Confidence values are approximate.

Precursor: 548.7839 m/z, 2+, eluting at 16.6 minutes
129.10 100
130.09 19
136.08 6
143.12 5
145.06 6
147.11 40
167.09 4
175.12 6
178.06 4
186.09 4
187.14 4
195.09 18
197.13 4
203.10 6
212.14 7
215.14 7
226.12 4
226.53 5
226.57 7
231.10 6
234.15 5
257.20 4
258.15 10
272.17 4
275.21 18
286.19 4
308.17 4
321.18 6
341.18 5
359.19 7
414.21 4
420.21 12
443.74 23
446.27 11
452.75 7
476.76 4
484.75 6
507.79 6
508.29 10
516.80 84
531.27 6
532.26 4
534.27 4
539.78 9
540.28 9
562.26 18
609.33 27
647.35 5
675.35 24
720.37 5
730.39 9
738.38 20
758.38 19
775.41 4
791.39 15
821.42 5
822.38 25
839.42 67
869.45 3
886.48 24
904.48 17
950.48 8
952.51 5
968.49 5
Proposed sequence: SGITEYGNKK 99%
Modifications: none | Molecular formula: C47H77N13O17 | Mass error: -2.5 ppm | Bonds covered: 7 of 9 | Residues whose order the peaks leave open: S1-G2, G7-N8
Identified fragments: y1-H2O+ (129.10), y1-NH3+ (130.09), Imm-Y (136.08), b2+ (145.06), y1+ (147.11), y2-H2O+ (257.20), b3+ (258.15), y2+ (275.21), b4-H2O+ (341.18), b4+ (359.19), y7++ (420.21), y4+ (446.27), y8++ (476.76), parent-H2O++ (539.78), parent-H2O++ iso1 (540.28), y5+ (609.33), y6-H2O+ (720.37), y6+ (738.38), y7-H2O+ (821.42), y7+ (839.42), y8+ (952.51)

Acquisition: Sampled organism(s): Fervidobacterium pennivorans DSM 9078. Experimental condition: strain: DSM 9078; genome: CP003260. Proteins were digested with trypsin. Acquired on Orbitrap Exploris 480.